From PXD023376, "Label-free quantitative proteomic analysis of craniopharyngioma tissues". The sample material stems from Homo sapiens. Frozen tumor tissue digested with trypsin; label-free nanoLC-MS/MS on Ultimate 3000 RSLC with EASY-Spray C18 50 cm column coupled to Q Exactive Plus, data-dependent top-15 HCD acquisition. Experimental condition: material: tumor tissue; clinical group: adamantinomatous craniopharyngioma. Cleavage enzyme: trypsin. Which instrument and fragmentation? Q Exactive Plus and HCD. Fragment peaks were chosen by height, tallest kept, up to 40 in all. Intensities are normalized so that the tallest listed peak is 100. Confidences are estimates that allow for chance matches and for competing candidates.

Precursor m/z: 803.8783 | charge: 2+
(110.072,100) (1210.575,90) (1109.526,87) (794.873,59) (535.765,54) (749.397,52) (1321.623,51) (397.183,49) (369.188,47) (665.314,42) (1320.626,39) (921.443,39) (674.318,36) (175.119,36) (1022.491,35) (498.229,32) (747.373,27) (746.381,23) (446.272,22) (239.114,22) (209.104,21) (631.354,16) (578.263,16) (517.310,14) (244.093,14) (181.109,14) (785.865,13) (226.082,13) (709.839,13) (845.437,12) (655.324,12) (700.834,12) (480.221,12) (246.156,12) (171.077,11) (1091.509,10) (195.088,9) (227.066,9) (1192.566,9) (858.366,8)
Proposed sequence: TSAHTSTGDGTAMITR (confidence 99%)
Modified residues: none
Molecular formula: C63H107N21O26S
Calculated monoisotopic mass: 1605.7417 Da
Precursor error: +0.2 ppm
Bonds covered: 8 of 15
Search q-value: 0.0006
Organism: Homo sapiens
Precursor neutral mass: 1605.742 Da
Termini: one end was not made by the enzyme
Residues the ladder does not order: T1-S2, G8-D9, G10-T15
Labelled peaks: 175.12 = y1 | 749.40 = y7 | 921.44 = y9 | 1022.49 = y10 | 1109.53 = y11 | 1210.58 = y12 | 674.32 = y13++ | 709.84 = y14++ | 397.18 = b4 | 498.23 = b5 | 858.37 = b9 | 1091.51 = y11-H2O | 1192.57 = y12-H2O | 665.31 = y13-H2O++ | 700.83 = y14-H2O++ | 171.08 = b2-H2O | 480.22 = b5-H2O | 369.19 = a4 | 794.87 = prec-H2O++ | 181.11 = int AH-CO | 209.10 = int AH | 239.11 = int HT | 110.07 = immonium H